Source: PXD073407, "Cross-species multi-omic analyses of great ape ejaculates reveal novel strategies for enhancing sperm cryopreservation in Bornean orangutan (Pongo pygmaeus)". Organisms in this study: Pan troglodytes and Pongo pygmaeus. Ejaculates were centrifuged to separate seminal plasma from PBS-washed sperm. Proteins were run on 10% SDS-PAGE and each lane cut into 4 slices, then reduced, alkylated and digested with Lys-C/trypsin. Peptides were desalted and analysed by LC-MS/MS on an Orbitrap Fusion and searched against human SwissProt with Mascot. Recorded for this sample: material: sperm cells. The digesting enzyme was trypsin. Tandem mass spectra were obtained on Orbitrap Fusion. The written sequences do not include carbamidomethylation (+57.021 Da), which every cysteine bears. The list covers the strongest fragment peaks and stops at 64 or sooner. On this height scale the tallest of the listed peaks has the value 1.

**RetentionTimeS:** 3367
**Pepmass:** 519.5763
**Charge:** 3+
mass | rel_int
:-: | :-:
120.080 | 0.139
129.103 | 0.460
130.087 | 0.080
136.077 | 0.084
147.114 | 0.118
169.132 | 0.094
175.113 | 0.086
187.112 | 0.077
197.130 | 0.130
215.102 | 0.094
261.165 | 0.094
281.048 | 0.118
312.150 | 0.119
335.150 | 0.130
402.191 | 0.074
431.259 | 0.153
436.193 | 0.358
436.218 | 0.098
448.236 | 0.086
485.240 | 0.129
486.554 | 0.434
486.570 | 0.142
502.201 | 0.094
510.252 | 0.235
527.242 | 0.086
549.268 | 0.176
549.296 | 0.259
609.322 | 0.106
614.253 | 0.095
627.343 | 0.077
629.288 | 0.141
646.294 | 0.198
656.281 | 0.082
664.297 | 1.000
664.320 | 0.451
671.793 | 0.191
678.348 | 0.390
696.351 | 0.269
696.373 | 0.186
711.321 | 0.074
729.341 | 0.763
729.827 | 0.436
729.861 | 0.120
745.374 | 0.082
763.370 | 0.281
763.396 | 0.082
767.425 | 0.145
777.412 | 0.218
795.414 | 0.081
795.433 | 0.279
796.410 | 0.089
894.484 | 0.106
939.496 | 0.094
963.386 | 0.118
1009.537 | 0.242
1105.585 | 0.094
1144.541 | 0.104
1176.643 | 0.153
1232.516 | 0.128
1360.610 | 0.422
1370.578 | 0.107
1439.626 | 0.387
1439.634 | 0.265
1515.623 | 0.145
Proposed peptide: VPSENVLGEVGSGFK with a calcium ion in place of two protons (+37.947 Da) (unlocalised)
Assignment confidence: about even, 40%
Peak labels: y14^2 (729.341); y1-H2O (129.103); y13 (1360.610); y14-H2O (1439.634); y13-H2O^2 (671.793); imm F (120.080); b2 (197.130); y1 (147.114); y11 (1144.541); a2 (169.132); b8 (796.410); b5 (527.242); y1-NH3 (130.087)